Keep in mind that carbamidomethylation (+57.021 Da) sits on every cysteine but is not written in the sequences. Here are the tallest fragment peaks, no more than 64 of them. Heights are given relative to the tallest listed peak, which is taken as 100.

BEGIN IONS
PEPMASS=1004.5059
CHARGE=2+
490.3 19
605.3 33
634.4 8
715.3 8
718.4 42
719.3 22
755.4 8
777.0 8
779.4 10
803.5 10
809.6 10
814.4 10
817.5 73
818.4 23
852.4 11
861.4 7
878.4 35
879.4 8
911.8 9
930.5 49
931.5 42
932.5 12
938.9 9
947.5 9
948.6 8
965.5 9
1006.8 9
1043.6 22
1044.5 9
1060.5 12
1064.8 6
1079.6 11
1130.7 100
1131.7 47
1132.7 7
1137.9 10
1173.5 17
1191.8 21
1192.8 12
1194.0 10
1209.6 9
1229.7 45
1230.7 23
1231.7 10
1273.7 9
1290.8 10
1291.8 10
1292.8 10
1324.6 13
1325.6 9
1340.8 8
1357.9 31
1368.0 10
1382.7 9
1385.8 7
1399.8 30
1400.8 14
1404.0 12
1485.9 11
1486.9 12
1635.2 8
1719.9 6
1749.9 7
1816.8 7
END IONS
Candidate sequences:
#1 M(+15.99)IDFQQVSLLVLDEADR (almost certain, 99%)
Molecular formula: C87H142N22O30S
Error: -0.5 ppm
Matched intensity: 68%
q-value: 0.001
Precursor neutral mass: 2006.997 Da
Peak identities: y10 1130.7 | y7 817.5 | y8 930.5 | y10 isotope 1131.7 | y11 1229.7 | y6 718.4 | b7 878.4 | y5 605.3 | y12 1357.9 | y7 isotope 818.4 | y11 isotope 1230.7 | y9 1043.6 | y6 isotope 719.3 | b10 1191.8 | y4 490.3 | b10 isotope 1192.8 | y13 isotope 1486.9 | b9-H2O 1060.5 | b12 1404.0 | y13 1485.9 | b6 779.4 | b11 1290.8 | b11 isotope 1291.8 | b8 965.5 | b8-H2O 947.5 | b11-NH3 1273.7 | y9 isotope 1044.5 | y12-NH3 1340.8 | b7 isotope 879.4 | b5-NH3 634.4 | b12-H2O 1385.8 | b7-NH3 861.4 | b16-NH3 1816.8

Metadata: The sample analysed here came from Arabidopsis thaliana. Digestion of the proteins employed trypsin. Data were collected on LTQ Orbitrap Velos. Low-resolution MS/MS; allow 0.5 m/z on fragment masses.